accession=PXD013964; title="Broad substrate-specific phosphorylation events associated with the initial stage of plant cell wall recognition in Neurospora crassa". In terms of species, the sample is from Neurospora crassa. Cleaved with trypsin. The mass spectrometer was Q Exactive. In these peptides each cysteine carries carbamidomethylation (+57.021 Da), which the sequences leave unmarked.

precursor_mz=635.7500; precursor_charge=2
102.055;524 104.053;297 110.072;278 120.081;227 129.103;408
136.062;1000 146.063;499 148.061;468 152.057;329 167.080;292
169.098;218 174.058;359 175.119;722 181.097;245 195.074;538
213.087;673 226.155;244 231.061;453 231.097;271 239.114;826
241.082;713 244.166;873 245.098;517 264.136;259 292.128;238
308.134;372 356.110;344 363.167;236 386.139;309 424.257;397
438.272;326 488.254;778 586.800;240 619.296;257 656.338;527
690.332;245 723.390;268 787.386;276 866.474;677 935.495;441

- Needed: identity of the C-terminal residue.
  Lysine, written K.

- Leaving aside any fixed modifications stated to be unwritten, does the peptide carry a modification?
  Yes (acetylation on the N-terminus, phosphorylation on T3 and oxidation on M8).

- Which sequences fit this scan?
  [+42.0106]-MET[+79.9663]PAMPM[+15.9949]PK
Estimated confidence: very high, 98%

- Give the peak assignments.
  m/z 102.06: imm. E
m/z 104.05: imm. M
m/z 129.10: y1-H2O
m/z 146.06: a1
m/z 174.06: b1
m/z 226.16: y2-H2O
m/z 244.17: y2
m/z 386.14: b3-H3PO4
m/z 424.26: y4-CH4SO
m/z 488.25: y4
m/z 619.30: y5
m/z 690.33: y6
m/z 723.39: y7-CH4SO
m/z 787.39: y7

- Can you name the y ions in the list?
  y2, y4, y5, y6 and y7.

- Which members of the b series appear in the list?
  b1.

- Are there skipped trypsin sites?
  There are none.